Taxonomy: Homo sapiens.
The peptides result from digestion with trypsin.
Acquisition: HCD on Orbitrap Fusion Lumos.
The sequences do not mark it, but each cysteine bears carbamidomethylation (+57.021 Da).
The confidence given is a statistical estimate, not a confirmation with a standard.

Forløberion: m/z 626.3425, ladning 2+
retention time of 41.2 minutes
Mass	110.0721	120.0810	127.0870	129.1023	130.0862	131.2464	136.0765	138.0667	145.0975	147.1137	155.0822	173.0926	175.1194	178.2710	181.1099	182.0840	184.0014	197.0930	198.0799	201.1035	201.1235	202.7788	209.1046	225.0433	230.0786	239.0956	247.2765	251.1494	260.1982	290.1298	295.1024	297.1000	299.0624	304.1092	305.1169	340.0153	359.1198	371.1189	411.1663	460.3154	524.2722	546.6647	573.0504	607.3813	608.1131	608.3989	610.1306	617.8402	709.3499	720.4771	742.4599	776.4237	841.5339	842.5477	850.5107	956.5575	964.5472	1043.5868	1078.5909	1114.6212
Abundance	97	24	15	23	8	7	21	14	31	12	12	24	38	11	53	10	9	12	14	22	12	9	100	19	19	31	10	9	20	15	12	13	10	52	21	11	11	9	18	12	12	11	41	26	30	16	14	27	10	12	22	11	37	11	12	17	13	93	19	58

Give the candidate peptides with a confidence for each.
HASDVLLNLNR
Estimated confidence: confident

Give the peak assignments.
- y1, 175.1194
- y6, 742.4599
- y7, 841.5339
- y8, 956.5575
- y9, 1043.5868
- y10, 1114.6212
- b2, 209.1046
- b4, 411.1663
- a2, 181.1099
- parent-17^2+, 617.8402
- imm H, 110.0721

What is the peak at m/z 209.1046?
At m/z 209.1046 the ion is b2, which denotes the first 2 residues (HA), charge 1+.

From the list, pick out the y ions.
y1, y6, y7, y8, y9 and y10.

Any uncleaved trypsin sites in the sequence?
The peptide contains none.

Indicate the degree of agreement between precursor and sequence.
The computed m/z is 626.3438; the error is therefore -2.1 ppm.